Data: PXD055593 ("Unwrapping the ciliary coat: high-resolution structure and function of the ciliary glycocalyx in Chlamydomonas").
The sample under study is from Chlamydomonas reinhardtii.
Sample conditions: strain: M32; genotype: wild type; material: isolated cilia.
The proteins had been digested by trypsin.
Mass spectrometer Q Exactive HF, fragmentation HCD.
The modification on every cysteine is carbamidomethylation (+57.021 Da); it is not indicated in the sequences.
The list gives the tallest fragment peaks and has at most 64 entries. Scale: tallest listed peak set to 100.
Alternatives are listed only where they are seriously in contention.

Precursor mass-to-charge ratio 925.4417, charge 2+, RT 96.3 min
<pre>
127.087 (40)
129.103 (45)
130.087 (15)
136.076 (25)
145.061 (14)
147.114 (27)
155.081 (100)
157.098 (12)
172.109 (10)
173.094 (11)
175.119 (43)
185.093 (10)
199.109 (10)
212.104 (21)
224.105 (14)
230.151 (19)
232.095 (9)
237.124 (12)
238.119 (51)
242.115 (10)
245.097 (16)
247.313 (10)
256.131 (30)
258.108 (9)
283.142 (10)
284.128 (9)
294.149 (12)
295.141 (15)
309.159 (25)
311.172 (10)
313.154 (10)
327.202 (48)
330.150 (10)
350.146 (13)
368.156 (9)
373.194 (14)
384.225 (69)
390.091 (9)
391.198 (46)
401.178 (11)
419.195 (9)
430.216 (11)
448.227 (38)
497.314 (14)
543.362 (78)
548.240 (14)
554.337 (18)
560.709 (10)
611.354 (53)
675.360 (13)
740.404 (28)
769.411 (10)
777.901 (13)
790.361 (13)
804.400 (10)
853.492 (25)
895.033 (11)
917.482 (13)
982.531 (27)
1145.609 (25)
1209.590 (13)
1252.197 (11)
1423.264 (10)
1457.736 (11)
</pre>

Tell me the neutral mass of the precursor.
It is 1848.869 Da, since (m/z − 1.00728) × 2 gives that value.

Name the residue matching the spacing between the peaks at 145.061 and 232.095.
A gap of 87.034 fits serine (S), residue mass 87.032.

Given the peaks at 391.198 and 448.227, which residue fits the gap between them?
The spacing of 57.029 matches glycine (G), whose residue mass is 57.021.

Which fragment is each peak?
  147.114 y1
  294.149 y2
  391.198 y3
  448.227 y4
  675.360 y7
  804.400 y8
  917.482 y9
  1209.590 y11
  145.061 b2
  232.095 b3
  129.103 y1-18
  130.087 y1-17
  230.151 y2-64
  327.202 y3-64
  373.194 y3-18
  384.225 y4-64
  430.216 y4-18
  497.314 y5-64
  554.337 y6-64
  611.354 y7-64
  982.531 y10-64
  1457.736 y15-64
  368.156 b5-18
  136.076 imm. Y

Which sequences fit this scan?
1) SGSPGPGTYELEGGLGPM[+15.9949]K: 0.99

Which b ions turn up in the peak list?
b2 and b3.